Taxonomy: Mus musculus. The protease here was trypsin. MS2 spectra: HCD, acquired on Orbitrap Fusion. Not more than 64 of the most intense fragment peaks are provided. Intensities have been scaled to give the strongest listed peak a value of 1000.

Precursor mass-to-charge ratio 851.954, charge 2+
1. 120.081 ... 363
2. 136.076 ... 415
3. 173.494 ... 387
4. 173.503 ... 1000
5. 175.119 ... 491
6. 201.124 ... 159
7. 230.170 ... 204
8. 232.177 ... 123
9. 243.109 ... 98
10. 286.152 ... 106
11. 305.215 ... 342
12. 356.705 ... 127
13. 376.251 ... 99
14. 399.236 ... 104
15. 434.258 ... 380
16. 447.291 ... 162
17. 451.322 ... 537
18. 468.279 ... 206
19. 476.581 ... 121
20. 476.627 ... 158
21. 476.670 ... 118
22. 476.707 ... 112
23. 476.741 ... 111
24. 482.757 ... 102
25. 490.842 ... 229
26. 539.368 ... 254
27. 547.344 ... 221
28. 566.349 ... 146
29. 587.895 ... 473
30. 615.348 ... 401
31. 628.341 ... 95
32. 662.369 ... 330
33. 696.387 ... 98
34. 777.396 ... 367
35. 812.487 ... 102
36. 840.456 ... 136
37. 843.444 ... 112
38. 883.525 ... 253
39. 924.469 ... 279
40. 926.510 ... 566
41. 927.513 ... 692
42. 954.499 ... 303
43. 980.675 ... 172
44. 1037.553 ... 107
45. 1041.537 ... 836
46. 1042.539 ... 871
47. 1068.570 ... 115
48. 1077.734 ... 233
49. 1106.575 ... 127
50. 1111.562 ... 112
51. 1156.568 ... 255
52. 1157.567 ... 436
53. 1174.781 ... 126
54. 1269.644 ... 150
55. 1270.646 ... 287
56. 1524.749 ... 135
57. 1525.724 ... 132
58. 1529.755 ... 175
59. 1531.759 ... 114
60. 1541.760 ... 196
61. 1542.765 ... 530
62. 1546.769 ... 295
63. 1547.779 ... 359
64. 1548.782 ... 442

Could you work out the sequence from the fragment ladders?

The precursor at m/z 851.954 with charge 2+ has a neutral mass of 1701.893 Da.

y ladder as read from the C-terminus, with water plus a proton (19.018) as the base:
y1 175.119: +156.101 = R
y? 926.510: +751.391 = a stretch that the mass alone does not identify
y? 1041.537: +115.027 = D
y? 1156.568: +115.031 = a gap consistent with D
y? 1269.644: +113.076 = L/I
From the final y ion to the full peptide (MH+): 433.26 = E with the terminal +304.21

b-ion series, N-terminus onward, starting at 1.007 (a proton):
b1 434.258: +433.251 = E with the terminal +304.21
b2 547.344: +113.086 = L/I
b3 662.369: +115.025 = a gap consistent with D
b4 777.396: +115.027 = D
b5 924.469: +147.073 = F
b6 1037.553: +113.084 = L/I

b 1037.553 plus y 175.119 differs from the neutral mass plus two protons by 491.24 = a stretch that the mass alone does not identify

These singly charged ions give only part of the sequence: [+304.2071]-EL[gap 115.025]DFL[gap 491.24]R. L stands for leucine or isoleucine, which have the same mass.

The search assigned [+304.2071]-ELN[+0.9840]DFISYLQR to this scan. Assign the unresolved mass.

- N[+0.9840]: calculated 115.027, observed 115.025
- SYLQ: calculated 491.238, observed 491.24
Its calculated mass is 1701.890 Da, and the precursor gives 1701.893.

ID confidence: very high, 99%
Labelled peaks: 175.119: y1 +R, 926.510: y7, 1041.537: y8 +D, 1156.568: y9 +N[+0.9840], 1269.644: y10 +L, 434.258: b1 +[+304.2071]-E, 547.344: b2 +L, 662.369: b3 +N[+0.9840], 777.396: b4 +D, 924.469: b5 +F, 1037.553: b6 +I, 286.152: y2-17, 399.236: y3-17, 1106.575: b7-18, 843.444: precursor-17^2, 120.081: imm. F, 136.076: imm. Y, 305.215: cleaved tag, 1042.539: y8 13C